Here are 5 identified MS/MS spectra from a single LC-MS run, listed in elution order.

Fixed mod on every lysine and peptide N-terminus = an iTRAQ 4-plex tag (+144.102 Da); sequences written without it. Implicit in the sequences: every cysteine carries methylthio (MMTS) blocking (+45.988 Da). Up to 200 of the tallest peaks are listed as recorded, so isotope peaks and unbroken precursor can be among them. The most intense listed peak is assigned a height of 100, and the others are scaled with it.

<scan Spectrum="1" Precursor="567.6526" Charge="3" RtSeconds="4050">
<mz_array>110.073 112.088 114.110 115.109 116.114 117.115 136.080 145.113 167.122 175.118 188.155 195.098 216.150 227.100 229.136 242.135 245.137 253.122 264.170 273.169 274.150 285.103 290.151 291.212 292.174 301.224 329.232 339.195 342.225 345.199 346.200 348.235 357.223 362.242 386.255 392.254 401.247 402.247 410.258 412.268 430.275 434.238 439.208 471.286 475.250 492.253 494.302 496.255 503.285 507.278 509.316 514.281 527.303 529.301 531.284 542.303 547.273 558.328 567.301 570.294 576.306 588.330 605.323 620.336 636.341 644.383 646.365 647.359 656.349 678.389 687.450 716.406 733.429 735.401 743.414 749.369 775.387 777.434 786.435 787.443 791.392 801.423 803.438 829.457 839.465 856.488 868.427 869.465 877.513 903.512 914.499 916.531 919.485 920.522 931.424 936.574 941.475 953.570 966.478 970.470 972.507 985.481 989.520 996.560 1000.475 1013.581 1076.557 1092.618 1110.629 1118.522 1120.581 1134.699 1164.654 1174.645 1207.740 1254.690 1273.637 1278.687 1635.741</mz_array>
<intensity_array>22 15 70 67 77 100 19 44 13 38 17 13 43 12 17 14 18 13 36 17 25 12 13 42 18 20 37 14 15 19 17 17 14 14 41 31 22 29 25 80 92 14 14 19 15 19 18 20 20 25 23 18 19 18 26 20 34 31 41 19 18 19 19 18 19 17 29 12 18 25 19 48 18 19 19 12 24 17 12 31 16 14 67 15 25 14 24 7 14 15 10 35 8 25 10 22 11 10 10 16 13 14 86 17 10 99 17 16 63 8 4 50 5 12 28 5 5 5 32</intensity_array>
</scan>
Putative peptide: ALTPPPLSAM[+15.9949]KDR - 99%
Peaks accounted for:
  112.088 immonium R-NH3
  114.110 reporter
  115.109 reporter
  116.114 reporter
  117.115 reporter
  175.118 y1
  188.155 a1
  216.150 b1
  290.151 y2
  329.232 b2
  412.268 b3-H2O
  430.275 b3
  509.316 b4-H2O
  636.341 y10++
  743.414 y12++
  916.531 y7-CH4SO
  1013.581 y8-CH4SO
  1174.645 y9
  1254.690 y10-NH3

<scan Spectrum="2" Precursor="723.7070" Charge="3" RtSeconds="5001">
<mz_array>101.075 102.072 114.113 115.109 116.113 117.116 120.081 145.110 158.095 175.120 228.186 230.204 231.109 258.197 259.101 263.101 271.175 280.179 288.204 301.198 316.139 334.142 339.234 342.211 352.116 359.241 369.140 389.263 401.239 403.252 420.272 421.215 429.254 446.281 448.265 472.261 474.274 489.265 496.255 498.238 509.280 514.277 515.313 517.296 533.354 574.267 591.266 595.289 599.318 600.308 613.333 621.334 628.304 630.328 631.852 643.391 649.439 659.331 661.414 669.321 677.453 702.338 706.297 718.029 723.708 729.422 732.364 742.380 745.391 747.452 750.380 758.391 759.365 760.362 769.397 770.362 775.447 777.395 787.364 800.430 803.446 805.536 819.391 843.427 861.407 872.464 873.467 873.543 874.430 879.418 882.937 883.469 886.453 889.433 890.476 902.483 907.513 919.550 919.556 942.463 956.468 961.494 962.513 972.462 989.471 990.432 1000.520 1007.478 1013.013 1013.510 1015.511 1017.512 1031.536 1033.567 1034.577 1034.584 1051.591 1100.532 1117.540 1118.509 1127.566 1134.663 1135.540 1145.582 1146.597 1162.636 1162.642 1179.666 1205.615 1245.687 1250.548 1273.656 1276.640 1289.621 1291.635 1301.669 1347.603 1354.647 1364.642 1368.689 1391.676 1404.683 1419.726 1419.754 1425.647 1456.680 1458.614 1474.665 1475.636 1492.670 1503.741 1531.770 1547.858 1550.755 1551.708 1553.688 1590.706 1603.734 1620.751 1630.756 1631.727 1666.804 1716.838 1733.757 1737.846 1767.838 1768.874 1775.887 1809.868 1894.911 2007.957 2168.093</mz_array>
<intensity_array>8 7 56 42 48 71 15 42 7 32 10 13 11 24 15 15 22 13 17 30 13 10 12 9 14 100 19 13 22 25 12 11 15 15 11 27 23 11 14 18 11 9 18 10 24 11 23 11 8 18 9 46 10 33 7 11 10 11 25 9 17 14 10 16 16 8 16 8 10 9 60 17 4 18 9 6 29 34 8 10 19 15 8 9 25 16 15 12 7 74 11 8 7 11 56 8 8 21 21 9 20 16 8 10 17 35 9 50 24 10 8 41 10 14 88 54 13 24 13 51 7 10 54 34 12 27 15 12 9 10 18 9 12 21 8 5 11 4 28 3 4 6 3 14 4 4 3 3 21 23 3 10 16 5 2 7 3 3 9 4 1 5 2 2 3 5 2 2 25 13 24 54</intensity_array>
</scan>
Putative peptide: LFKQNDQQEEFDAIR - 99%
Peaks accounted for:
  114.113 reporter
  115.109 reporter
  116.113 reporter
  117.116 reporter
  120.081 immonium F
  145.110 whole tag
  158.095 y1-NH3
  175.120 y1
  258.197 b1
  263.101 internal-FD
  271.175 y2-NH3
  288.204 y2
  334.142 internal-FDA
  339.234 b3++
  342.211 y3-NH3
  359.241 y3
  420.272 internal-FK
  474.274 y4
  509.280 b6-NH3++
  621.334 y5
  677.453 b3
  718.029 precursor-NH3+++
  723.708 precursor+++
  732.364 y6-H2O
  750.380 y6
  861.407 y7-H2O
  874.430 y13-NH3++
  879.418 y7
  882.937 y13++
  919.556 b5
  956.468 y14++
  989.471 y8-H2O
  1007.478 y8
  1034.584 b6
  1117.540 y9-H2O
  1118.509 y9-NH3
  1135.540 y9
  1162.642 b7
  1250.548 y10
  1273.656 b8-NH3
  1347.603 y11-NH3
  1419.754 b9
  1474.665 y12-H2O
  1475.636 y12-NH3
  1492.670 y12
  1531.770 b10-NH3
  1894.911 y14-NH3

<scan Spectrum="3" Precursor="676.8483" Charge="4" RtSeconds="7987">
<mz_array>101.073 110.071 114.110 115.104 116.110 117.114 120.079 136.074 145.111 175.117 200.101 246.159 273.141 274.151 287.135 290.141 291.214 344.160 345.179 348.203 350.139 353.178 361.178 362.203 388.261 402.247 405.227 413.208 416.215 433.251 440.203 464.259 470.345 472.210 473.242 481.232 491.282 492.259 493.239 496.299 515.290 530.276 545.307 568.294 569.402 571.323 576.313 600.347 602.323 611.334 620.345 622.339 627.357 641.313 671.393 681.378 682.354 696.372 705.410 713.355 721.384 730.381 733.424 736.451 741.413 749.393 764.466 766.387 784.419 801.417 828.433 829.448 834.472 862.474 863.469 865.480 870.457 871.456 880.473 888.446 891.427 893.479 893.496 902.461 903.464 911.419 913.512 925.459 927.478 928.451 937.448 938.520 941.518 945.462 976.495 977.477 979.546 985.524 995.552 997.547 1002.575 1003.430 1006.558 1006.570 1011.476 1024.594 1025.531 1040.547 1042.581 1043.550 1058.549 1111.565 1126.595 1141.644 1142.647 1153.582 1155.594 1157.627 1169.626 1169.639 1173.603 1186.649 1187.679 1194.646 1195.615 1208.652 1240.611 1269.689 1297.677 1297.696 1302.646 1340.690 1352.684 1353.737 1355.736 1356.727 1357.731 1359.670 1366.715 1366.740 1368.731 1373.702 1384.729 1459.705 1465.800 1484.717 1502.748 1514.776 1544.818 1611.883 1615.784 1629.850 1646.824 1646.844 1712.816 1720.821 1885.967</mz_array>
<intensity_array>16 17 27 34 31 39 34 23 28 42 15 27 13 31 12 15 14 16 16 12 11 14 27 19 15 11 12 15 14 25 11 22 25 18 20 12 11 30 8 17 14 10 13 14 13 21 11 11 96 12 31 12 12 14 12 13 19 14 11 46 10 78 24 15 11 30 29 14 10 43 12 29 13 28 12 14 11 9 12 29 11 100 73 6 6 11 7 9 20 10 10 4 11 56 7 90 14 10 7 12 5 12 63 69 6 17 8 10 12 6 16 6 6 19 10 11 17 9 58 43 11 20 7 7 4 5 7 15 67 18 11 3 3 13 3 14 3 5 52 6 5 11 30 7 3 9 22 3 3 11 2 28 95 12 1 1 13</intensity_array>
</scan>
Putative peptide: EAFKEIYQSFDLGSAQLQADR - 99%
Peaks accounted for:
  114.110 reporter
  115.104 reporter
  116.110 reporter
  117.114 reporter
  120.079 immonium F
  136.074 immonium Y
  145.111 whole tag
  175.117 y1
  200.101 internal-AQ
  246.159 a1
  274.151 b1
  287.135 internal-SAQ
  290.141 y2
  344.160 y3-NH3
  361.178 y3
  402.247 internal-KE
  464.259 a3
  472.210 y4-NH3
  473.242 y9++
  492.259 b3
  576.313 b7-H2O++
  602.323 y5
  713.355 y6-NH3
  730.381 y6
  736.451 a4
  764.466 b4
  766.387 b10++
  801.417 y7
  880.473 b12++
  888.446 y8
  893.496 b5
  927.478 y9-H2O
  928.451 y9-NH3
  945.462 y9
  1006.570 b6
  1040.547 y10-H2O
  1058.549 y10
  1141.644 a7
  1142.647 a7 13C
  1155.594 y11-H2O
  1169.639 b7
  1173.603 y11
  1297.696 b8
  1302.646 y12-H2O
  1352.684 precursor++
  1356.727 a9
  1357.731 a9 13C
  1366.715 b9-H2O
  1384.729 b9
  1514.776 b10-NH3
  1646.824 b11
  1885.967 b14-H2O
Likely also present: ILVVGGGMGGTIFANHLAR (3+, m/z 676.39): b3 470.345, y4 496.299, y6 681.378, y9 1042.581

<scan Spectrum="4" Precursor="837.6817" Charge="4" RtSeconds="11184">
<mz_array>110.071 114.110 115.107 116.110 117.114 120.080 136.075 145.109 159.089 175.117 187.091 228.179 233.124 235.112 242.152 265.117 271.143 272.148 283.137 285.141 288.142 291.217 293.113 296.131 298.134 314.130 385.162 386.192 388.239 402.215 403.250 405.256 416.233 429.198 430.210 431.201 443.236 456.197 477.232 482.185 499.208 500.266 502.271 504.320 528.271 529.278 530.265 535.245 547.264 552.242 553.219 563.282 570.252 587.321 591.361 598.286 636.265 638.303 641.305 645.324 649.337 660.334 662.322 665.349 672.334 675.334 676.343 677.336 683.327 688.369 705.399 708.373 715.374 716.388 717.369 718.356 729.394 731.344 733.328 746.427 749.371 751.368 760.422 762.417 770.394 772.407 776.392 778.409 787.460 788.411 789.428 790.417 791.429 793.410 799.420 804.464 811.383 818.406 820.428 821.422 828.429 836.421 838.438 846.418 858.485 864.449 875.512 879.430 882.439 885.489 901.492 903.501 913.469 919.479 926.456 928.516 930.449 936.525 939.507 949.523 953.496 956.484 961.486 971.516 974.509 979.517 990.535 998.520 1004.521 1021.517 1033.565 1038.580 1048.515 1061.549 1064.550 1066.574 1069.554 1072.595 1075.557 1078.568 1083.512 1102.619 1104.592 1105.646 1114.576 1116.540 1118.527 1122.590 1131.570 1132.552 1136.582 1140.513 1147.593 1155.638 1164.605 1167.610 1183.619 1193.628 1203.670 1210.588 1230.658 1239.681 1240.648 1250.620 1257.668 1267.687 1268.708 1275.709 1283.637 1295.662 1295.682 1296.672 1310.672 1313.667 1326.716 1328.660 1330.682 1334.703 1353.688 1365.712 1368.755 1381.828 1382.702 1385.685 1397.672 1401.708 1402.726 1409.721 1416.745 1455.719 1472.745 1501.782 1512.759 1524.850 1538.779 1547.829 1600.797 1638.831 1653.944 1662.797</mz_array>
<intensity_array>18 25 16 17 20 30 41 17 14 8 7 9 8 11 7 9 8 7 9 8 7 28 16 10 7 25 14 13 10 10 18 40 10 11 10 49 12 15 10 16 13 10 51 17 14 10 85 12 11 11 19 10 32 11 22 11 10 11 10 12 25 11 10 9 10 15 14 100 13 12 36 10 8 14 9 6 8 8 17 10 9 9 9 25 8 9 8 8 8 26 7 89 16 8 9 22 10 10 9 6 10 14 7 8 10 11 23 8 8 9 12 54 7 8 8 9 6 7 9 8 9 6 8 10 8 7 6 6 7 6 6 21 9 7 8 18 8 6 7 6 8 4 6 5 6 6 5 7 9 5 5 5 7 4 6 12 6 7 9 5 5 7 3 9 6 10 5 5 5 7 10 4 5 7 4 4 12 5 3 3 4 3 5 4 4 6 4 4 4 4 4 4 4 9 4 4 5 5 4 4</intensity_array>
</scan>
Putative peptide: NGNVFLLYPTDANAIQAAYEYAVNSVNK - 90%
Peaks accounted for:
  114.110 reporter
  115.107 reporter
  116.110 reporter
  117.114 reporter
  120.080 immonium F
  136.075 immonium Y
  145.109 whole tag
  291.217 y1
  388.239 y2-NH3
  402.215 a3
  405.256 y2
  430.210 b3
  504.320 y3
  570.252 internal-PTDANA
  591.361 y4
  688.369 y5-NH3
  705.399 y5
  772.407 b6-NH3
  789.428 b6
  804.464 y6
  858.485 y7-NH3
  875.512 y7
  885.489 b7-NH3
  1038.580 y8
  1167.610 y9
  1313.667 y10-NH3
  1330.682 y10
  1401.708 y11
  1455.719 y12-NH3
  1472.745 y12
  1600.797 y13

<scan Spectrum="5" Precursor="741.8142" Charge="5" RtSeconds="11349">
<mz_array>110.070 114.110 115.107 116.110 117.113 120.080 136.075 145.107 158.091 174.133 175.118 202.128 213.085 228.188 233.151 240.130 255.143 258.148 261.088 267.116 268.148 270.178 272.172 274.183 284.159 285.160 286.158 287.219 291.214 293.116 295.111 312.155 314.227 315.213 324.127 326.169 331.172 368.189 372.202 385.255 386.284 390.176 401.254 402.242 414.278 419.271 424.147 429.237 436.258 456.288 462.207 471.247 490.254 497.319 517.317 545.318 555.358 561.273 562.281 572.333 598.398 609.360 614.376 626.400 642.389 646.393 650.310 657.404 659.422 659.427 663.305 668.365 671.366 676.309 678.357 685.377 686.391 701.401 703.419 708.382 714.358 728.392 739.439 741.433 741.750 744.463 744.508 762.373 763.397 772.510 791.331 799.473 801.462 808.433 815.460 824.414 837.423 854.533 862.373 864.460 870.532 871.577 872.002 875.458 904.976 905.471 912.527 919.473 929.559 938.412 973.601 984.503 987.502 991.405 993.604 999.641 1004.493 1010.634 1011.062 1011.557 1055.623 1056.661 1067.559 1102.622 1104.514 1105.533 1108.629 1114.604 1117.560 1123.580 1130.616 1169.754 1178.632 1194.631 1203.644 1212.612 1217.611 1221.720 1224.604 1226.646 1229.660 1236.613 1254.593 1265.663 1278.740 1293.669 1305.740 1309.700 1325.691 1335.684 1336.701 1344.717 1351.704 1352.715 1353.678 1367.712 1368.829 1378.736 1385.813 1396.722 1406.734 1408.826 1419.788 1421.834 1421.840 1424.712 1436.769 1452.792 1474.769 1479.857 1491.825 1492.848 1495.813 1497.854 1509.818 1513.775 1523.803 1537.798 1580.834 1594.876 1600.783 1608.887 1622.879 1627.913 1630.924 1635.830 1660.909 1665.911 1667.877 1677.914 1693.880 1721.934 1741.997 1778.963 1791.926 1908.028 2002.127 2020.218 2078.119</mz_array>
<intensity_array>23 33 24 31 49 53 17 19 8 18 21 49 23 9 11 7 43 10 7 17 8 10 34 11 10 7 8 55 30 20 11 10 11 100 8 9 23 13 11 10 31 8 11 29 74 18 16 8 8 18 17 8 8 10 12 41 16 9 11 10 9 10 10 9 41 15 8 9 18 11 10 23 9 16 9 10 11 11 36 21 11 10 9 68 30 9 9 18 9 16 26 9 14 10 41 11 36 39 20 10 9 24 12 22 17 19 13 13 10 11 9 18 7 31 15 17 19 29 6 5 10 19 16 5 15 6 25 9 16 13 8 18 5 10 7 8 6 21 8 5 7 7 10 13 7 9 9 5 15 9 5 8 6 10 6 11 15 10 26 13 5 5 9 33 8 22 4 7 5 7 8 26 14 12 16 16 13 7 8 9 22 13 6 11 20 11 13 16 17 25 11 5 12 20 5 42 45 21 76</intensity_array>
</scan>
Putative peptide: IKEIVQGLHDAHLMEMLPDVFALLGNLQK - 99%
Peaks accounted for:
  110.070 immonium H
  114.110 reporter
  115.107 reporter
  116.110 reporter
  117.113 reporter
  120.080 immonium F
  145.107 whole tag
  274.183 y1-NH3
  291.214 y1
  324.127 internal-HDA
  326.169 internal-LPD
  402.242 y2-NH3
  419.271 y2
  642.389 b3-NH3
  646.393 y4
  659.422 b3
  668.365 b15+++
  686.391 y5-NH3
  703.419 y5
  772.510 b4
  799.473 y6-NH3
  815.460 b12++
  871.577 b5
  872.002 b13++
  999.641 b6
  1056.661 b7
  1067.559 b16++
  1169.754 b8
  1344.717 b21-NH3++
  1353.678 y23++
  1421.834 b10
  1436.769 b23-NH3++
  1492.848 b11
  1523.803 y26++

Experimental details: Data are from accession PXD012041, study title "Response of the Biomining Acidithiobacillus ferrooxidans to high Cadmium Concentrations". Sample source (organism): Acidithiobacillus ferrooxidans ATCC 53993. Digestion enzyme: trypsin. Run on TripleTOF 5600.